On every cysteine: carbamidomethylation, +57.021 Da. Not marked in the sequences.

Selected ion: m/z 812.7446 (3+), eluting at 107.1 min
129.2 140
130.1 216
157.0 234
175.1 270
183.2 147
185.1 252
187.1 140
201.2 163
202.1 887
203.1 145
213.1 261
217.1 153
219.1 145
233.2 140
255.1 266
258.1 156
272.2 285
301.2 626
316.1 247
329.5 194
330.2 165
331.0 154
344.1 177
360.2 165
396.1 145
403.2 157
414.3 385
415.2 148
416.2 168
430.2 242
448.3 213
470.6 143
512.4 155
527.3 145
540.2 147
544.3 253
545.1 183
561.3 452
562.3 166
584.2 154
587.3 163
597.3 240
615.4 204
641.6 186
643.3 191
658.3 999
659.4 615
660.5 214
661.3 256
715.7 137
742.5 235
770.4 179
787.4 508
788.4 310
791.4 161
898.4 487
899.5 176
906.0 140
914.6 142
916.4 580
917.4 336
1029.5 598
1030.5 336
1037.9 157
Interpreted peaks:
* 175.1 = y1
* 202.1 = b2
* 255.1 = y2-NH3
* 272.2 = y2
* 301.2 = b3
* 414.3 = y4
* 415.2 = y4 isotope
* 430.2 = b4-H2O
* 448.3 = b4
* 544.3 = b5-NH3 or y5-NH3
* 561.3 = y5 or b5
* 643.3 = b6-NH3
* 658.3 = y6
* 770.4 = y7-NH3
* 787.4 = y7
* 788.4 = y7 isotope
* 898.4 = y8-H2O
* 899.5 = y8-H2O isotope
* 916.4 = y8
* 917.4 = y8 isotope
* 1029.5 = y9
* 1030.5 = y9 isotope
Top hit: SNVFLVFNSVDNALEEPFAAPR
Estimated confidence: 99%
Alternative assignments: -
Modified residues: none
Theoretical neutral mass: 2435.2121 Da
Error: -0.1 ppm
Bond coverage: 10 of 21
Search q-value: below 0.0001
Protein: Ectoine hydroxylase (MSMEI_3808, I7GAT4)
Protein positions: 269-290
Observed mass: 2435.212 Da

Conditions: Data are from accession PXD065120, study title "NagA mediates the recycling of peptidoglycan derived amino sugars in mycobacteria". The sample was obtained from Mycolicibacterium smegmatis. Sample conditions: material: whole cells; medium: Middlebrook 7H9; time: mid-exponential phase (OD600 0.8); genotype: nagA deletion mutant. Protease for the digest: trypsin. MS used: Orbitrap Fusion. Low-resolution MS/MS; allow 0.5 m/z on fragment masses.